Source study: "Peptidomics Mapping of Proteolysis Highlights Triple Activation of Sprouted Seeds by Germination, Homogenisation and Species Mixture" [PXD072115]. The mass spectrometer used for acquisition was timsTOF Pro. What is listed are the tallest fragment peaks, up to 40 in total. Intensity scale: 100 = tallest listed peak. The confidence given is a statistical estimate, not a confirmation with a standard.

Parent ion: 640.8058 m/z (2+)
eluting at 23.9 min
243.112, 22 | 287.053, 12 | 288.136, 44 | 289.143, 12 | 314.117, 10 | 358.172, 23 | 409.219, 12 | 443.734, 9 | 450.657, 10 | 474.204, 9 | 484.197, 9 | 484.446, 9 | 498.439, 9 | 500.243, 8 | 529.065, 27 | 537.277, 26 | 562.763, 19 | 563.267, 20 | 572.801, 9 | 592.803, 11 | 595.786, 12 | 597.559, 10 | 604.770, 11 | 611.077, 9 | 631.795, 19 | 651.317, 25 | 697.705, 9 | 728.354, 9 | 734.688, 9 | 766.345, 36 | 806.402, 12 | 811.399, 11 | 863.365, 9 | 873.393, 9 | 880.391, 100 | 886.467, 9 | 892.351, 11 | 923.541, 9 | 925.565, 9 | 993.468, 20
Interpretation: GVMINDNQSRF
Conf.: 50%
Close rivals: GVMLNDNQSRF, 50%
Neutral mass: 1279.597 Da
Explained peaks (best match): y7 = 880.39, b3 = 288.14, y6 = 766.35, y4 = 537.28, y5 = 651.32, y9(2+) M+1 = 563.27, y8 = 993.47, y9(2+) = 562.76, precursor-H2O(2+) = 631.80, y3 = 409.22, y7-NH3 = 863.37, internal MIND = 474.20